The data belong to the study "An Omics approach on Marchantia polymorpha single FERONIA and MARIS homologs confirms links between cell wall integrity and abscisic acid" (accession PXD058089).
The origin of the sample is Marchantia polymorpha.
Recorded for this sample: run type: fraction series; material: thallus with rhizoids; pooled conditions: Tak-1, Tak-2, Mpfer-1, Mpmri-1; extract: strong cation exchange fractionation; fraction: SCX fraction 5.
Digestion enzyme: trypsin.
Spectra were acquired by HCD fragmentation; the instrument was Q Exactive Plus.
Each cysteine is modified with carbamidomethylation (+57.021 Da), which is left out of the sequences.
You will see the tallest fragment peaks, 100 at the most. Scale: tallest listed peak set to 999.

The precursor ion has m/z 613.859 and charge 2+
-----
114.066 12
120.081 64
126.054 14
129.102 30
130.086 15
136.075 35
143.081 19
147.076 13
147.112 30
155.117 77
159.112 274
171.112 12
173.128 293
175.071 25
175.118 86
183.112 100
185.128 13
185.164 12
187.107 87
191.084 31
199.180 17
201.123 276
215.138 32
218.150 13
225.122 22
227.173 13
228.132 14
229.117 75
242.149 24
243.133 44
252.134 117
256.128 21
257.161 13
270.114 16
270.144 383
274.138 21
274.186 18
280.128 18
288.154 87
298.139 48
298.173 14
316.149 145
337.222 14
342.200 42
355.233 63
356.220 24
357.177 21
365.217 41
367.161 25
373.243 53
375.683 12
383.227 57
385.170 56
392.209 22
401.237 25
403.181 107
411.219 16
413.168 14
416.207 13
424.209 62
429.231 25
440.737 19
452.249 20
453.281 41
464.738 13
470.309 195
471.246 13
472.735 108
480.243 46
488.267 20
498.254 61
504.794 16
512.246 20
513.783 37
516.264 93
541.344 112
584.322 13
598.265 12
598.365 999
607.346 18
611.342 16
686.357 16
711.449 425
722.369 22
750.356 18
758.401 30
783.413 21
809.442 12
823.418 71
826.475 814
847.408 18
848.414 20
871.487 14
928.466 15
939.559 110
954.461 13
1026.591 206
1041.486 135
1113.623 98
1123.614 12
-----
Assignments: 175.12 is y1 +R | 274.19 is y2 +V | 470.31 is y4 +PV | 541.34 is y5 +A | 598.37 is y6 +G | 711.45 is y7 +I | 826.48 is y8 +D | 939.56 is y9 +I | 1026.59 is y10 +S | 1113.62 is y11 +S | 201.12 is b2 +LS | 288.15 is b3 +S | 401.24 is b4 +I | 516.26 is b5 +D | 257.16 is y2-17 | 453.28 is y4-17 | 809.44 is y8-17 | 504.79 is y10-18(2+) | 183.11 is b2-18 | 270.14 is b3-18 | 383.23 is b4-18 | 498.25 is b5-18 | 611.34 is b6-18 | 173.13 is a2 | 373.24 is a4 | 488.27 is a5 | 147.08 is internal SS-28 | 171.11 is internal IG | 175.07 is internal SS | 229.12 is internal ID | 242.15 is internal IGA | 298.14 is internal SID-18 | 316.15 is internal SID | 342.20 is internal IDI | 357.18 is internal DIGA | 403.18 is internal SSID | 429.23 is internal SIDI
Possible peptides:
  LSSIDIGAPVVR: 0.99
Modified residues: none; Elemental formula: C54H95N15O17; Monoisotopic mass: 1225.7030 Da; Share of listed intensity explained: 70%; Observed mass: 1225.703 Da; Residues whose order the peaks leave open: P9-V10
Probable second peptide in the scan: SVSMTDLEFAK/2 at m/z 614.30, with 147.11 is y1 | 187.11 is b2 | 218.15 is y2 | 274.14 is b3 | 365.22 is y3 | 607.35 is y5 | 722.37 is y6 | 823.42 is y7 | 954.46 is y8 | 1041.49 is y9